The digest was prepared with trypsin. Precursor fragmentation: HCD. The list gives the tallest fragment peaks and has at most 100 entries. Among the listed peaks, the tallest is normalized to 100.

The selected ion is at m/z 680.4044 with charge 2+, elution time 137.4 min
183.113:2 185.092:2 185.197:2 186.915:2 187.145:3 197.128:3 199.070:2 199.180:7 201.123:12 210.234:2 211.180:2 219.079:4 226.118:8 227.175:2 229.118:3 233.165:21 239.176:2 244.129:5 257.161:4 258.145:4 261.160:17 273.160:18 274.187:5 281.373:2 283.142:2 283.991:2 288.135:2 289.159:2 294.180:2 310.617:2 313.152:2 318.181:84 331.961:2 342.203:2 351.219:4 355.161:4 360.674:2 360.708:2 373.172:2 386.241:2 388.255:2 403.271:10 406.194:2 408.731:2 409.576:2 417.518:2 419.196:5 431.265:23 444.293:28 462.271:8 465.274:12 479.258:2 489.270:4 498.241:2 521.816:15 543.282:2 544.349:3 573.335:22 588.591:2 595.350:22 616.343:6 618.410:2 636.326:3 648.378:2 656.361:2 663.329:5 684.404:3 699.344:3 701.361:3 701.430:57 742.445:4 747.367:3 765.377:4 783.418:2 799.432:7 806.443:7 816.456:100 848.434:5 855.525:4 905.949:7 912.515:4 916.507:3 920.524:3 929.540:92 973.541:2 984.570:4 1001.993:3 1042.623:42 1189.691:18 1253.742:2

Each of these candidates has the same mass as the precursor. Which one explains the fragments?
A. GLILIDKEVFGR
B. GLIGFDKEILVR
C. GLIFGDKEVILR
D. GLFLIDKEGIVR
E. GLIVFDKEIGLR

D
Totals of matched b and y ions: 2 for A, 4 for B, 5 for C, 18 for D and 3 for E.

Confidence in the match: very strong
Peak annotations:
internal LI-CO: 199.18
internal ID-CO: 201.12
internal LI: 227.18
internal ID: 229.12
internal LF-CO: 233.17
internal DK: 244.13
y2-NH3+: 257.16
internal KE: 258.15
internal LF: 261.16
y2+: 274.19
b3+: 318.18
internal LID: 342.20
y6++: 351.22
internal DKE-H2O: 355.16
internal DKE: 373.17
a4+: 403.27
y7++: 408.73
b4+: 431.27
y4+: 444.29
y8++: 465.27
internal FLID: 489.27
y9++: 521.82
b5+: 544.35
y5+: 573.34
y10++: 595.35
y6-NH3+: 684.40
y6+: 701.43
y7-NH3+: 799.43
y7+: 816.46
y8-NH3+: 912.52
b8+: 916.51
y8+: 929.54
b9+: 973.54
y9+: 1042.62
y10+: 1189.69